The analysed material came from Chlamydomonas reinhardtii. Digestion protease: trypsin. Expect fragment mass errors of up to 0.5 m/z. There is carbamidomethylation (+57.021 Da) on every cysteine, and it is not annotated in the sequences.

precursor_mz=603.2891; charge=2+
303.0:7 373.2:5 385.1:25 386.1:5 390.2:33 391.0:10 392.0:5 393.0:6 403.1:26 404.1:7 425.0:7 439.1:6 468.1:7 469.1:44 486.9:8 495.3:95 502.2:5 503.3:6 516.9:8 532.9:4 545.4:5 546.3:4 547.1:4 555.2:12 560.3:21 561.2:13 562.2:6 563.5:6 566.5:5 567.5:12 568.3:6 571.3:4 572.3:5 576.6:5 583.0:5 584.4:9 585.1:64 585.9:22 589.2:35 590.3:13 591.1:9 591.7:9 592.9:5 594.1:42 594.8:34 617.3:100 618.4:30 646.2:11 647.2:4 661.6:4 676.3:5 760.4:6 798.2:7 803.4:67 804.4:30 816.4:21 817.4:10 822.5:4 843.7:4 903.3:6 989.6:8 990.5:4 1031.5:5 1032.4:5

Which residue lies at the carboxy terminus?
R = arginine.

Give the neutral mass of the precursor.
1204.564 Da [(m/z − 1.00728) × 2].

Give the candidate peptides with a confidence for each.
DTWWGGLSQR
P(correct): 0.99

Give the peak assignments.
* 303.0 = y2
* 390.2 = y3
* 503.3 = y4
* 560.3 = y5
* 617.3 = y6
* 803.4 = y7
* 989.6 = y8
* 495.3 = y8^2
* 403.1 = b3
* 589.2 = b4
* 646.2 = b5
* 816.4 = b7
* 903.3 = b8
* 1031.5 = b9
* 373.2 = y3-17
* 385.1 = b3-18
* 571.3 = b4-18
* 798.2 = b7-18
* 594.1 = p-18^2
* 391.0 = y3 13C
* 404.1 = b3 13C
* 590.3 = b4 13C
* 618.4 = y6 13C
* 647.2 = b5 13C
* 804.4 = y7 13C
* 817.4 = b7 13C
* 990.5 = y8 13C

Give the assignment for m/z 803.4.
The peak at m/z 803.4 is y7: the last 7 residues (WGGLSQR), charge 1+.

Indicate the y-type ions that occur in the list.
y2, y3, y4, y5, y6, y7 and y8.

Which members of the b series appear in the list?
b3, b4, b5, b7, b8 and b9.

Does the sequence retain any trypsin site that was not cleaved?
The peptide contains none.